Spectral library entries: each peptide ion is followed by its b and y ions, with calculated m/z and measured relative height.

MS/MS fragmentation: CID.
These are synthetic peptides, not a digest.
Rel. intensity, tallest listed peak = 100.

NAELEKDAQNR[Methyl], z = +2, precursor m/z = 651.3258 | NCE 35
186.087 ... 6% = b2
189.135 ... 2% = y1
303.178 ... 8% = y2
315.130 ... 45% = b3
373.201 ... 7% = y6^2
400.693 ... 2% = b7^2
428.214 ... 20% = b4
431.236 ... 13% = y3
437.723 ... 4% = y7^2
494.265 ... 39% = y8^2
500.241 ... 1% = b9^2
502.273 ... 84% = y4
557.257 ... 15% = b5
558.786 ... 55% = y9^2
594.304 ... 33% = y10^2
617.300 ... 98% = y5
685.352 ... 3% = b6
745.395 ... 100% = y6
800.378 ... 43% = b7
871.416 ... 5% = b8
874.438 ... 98% = y7
987.522 ... 66% = y8
999.474 ... 4% = b9
1113.517 ... 4% = b10
1116.564 ... 14% = y9

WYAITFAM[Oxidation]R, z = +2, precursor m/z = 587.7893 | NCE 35
175.119 ... 1% = y1
322.154 ... 44% = y2
350.150 ... 32% = b2
393.191 ... 12% = y3
421.187 ... 34% = b3
534.271 ... 25% = b4
540.260 ... 24% = y4
635.319 ... 8% = b5
641.308 ... 66% = y5
754.392 ... 38% = y6
782.387 ... 3% = b6
825.429 ... 100% = y7
853.424 ... 1% = b7
988.492 ... 4% = y8
1000.460 ... 3% = b8

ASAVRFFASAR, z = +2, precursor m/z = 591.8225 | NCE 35
175.119 ... 36% = y1
230.114 ... 5% = b3
243.145 ... 2% = b5^2
246.156 ... 6% = y2
276.150 ... 5% = y5^2
316.679 ... 7% = b6^2
329.182 ... 7% = b4
333.188 ... 11% = y3
349.685 ... 2% = y6^2
390.214 ... 14% = b7^2
404.225 ... 100% = y4
425.732 ... 3% = b8^2
427.735 ... 34% = y7^2
469.248 ... 14% = b9^2
477.269 ... 15% = y8^2
485.283 ... 21% = b5
504.767 ... 16% = b10^2
512.788 ... 21% = y9^2
551.294 ... 40% = y5
556.304 ... 34% = y10^2
632.352 ... 8% = b6
698.362 ... 93% = y6
779.420 ... 23% = b7
850.457 ... 34% = b8
854.463 ... 2% = y7
937.489 ... 32% = b9
1008.526 ... 56% = b10

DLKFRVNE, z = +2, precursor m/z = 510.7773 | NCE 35
229.118 ... 2% = b2
262.103 ... 2% = y2
357.213 ... 2% = b3
380.229 ... 2% = b6^2
396.722 ... 51% = y6^2
437.251 ... 7% = b7^2
453.264 ... 100% = y7^2
504.282 ... 4% = b4
517.273 ... 7% = y4
660.383 ... 2% = b5
664.341 ... 49% = y5
759.451 ... 3% = b6
792.436 ... 12% = y6
873.494 ... 1% = b7

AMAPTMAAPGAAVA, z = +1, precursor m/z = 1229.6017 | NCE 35
472.222 ... 1% = b5
485.272 ... 38% = y6
556.309 ... 13% = y7
627.346 ... 1% = y8
674.300 ... 5% = b7
745.337 ... 24% = b8
842.390 ... 2% = b9
899.411 ... 5% = b10
956.487 ... 22% = y11
970.448 ... 37% = b11
1027.524 ... 13% = y12
1041.486 ... 49% = b12
1140.554 ... 100% = b13

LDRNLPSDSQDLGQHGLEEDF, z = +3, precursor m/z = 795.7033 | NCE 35
281.113 ... 8% = y2
410.156 ... 5% = y3
516.225 ... 2% = y9^2
539.198 ... 7% = y4
563.778 ... 5% = b10^2
572.767 ... 2% = y10^2
612.346 ... 7% = b5
621.291 ... 34% = b11^2
630.281 ... 3% = y11^2
652.282 ... 1% = y5
677.833 ... 12% = b12^2
694.310 ... 4% = y12^2
706.344 ... 5% = b13^2
709.304 ... 3% = y6
737.826 ... 4% = y13^2
770.374 ... 6% = b14^2
838.855 ... 5% = y15^2
846.363 ... 4% = y7
867.414 ... 5% = b16^2
887.382 ... 5% = y16^2
911.458 ... 19% = b8
923.956 ... 91% = b17^2
974.421 ... 2% = y8
988.477 ... 86% = b18^2
998.490 ... 4% = b9
1000.945 ... 2% = y18^2
1031.443 ... 13% = y9
1052.998 ... 100% = b19^2
1078.996 ... 2% = y19^2
1110.512 ... 90% = b20^2
1126.549 ... 3% = b10
1136.509 ... 2% = y20^2
1144.527 ... 4% = y10
1241.576 ... 5% = b11
1259.554 ... 4% = y11
1354.660 ... 2% = b12

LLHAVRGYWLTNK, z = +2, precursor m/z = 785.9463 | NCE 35
261.156 ... 10% = y2
345.724 ... 6% = b6^2
362.203 ... 18% = y3
364.234 ... 16% = b3
374.235 ... 4% = b7^2
412.719 ... 16% = y6^2
435.271 ... 12% = b4
441.229 ... 4% = y7^2
455.767 ... 6% = b8^2
475.287 ... 24% = y4
534.340 ... 14% = b5
548.806 ... 14% = b9^2
568.814 ... 2% = y9^2
604.333 ... 6% = y10^2
605.348 ... 26% = b10^2
655.872 ... 44% = b11^2
661.367 ... 26% = y5
672.862 ... 100% = y11^2
690.441 ... 26% = b6
712.893 ... 20% = b12^2
729.404 ... 14% = y12^2
747.462 ... 8% = b7
824.430 ... 4% = y6
881.452 ... 18% = y7
910.526 ... 34% = b8
1037.553 ... 14% = y8
1096.605 ... 44% = b9
1136.621 ... 16% = y9
1207.658 ... 18% = y10
1209.689 ... 62% = b10
1310.737 ... 26% = b11
1344.717 ... 4% = y11
1424.780 ... 8% = b12

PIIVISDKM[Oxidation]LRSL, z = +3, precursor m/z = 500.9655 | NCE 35
211.144 ... 13% = b2
244.663 ... 1% = y4^2
318.181 ... 1% = y5^2
324.228 ... 5% = b3
375.235 ... 2% = y3
382.228 ... 7% = y6^2
423.297 ... 5% = b4
439.742 ... 2% = y7^2
483.258 ... 14% = y8^2
488.319 ... 4% = y4
536.381 ... 3% = b5
539.800 ... 12% = y9^2
589.334 ... 23% = y10^2
635.354 ... 6% = y5
641.881 ... 2% = b11^2
645.876 ... 100% = y11^2
702.418 ... 16% = y12^2
738.440 ... 2% = b7
763.449 ... 2% = y6
866.535 ... 1% = b8
965.508 ... 2% = y8
1078.593 ... 1% = y9

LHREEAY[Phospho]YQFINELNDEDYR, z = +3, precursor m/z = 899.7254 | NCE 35
251.150 ... 1% = b2
338.182 ... 14% = y2
349.143 ... 1% = y5^2
406.164 ... 2% = y6^2
407.251 ... 5% = b3
453.209 ... 6% = y3
462.707 ... 3% = y7^2
490.205 ... 3% = b7^2
527.228 ... 4% = y8^2
536.294 ... 5% = b4
571.737 ... 5% = b8^2
582.252 ... 14% = y4
584.249 ... 9% = y9^2
635.766 ... 17% = b9^2
640.791 ... 4% = y10^2
665.337 ... 10% = b5
697.279 ... 41% = y5
709.300 ... 80% = b10^2
714.326 ... 10% = y11^2
736.374 ... 19% = b6
765.842 ... 100% = b11^2
778.355 ... 8% = y12^2
811.322 ... 44% = y6
822.864 ... 44% = b12^2
859.886 ... 20% = y13^2
887.385 ... 92% = b13^2
924.406 ... 41% = y7
943.927 ... 54% = b14^2
979.403 ... 2% = b7
981.401 ... 4% = y14^2
1000.949 ... 33% = b15^2
1016.920 ... 7% = y15^2
1053.448 ... 27% = y8
1058.462 ... 19% = b16^2
1081.441 ... 5% = y16^2
1122.984 ... 24% = b17^2
1142.467 ... 7% = b8
1145.962 ... 7% = y17^2
1167.491 ... 69% = y9
1180.497 ... 24% = b18^2
1224.013 ... 4% = y18^2
1262.029 ... 12% = b19^2
1270.525 ... 13% = b9
1280.575 ... 17% = y10
1417.594 ... 8% = b10
1427.644 ... 4% = y11
1530.678 ... 8% = b11
1555.702 ... 3% = y12
1644.721 ... 1% = b12

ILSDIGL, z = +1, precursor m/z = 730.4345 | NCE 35
227.175 ... 3% = b2
302.207 ... 3% = y3
314.207 ... 2% = b3
417.234 ... 3% = y4
429.234 ... 60% = b4
504.266 ... 14% = y5
542.318 ... 100% = b5
599.340 ... 42% = b6
617.350 ... 4% = y6

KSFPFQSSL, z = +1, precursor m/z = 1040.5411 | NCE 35
363.203 ... 2% = b3
434.225 ... 5% = y4
460.255 ... 8% = b4
581.293 ... 2% = y5
607.324 ... 9% = b5
678.346 ... 100% = y6
735.382 ... 15% = b6
822.414 ... 17% = b7
825.414 ... 50% = y7
909.446 ... 20% = b8
912.446 ... 11% = y8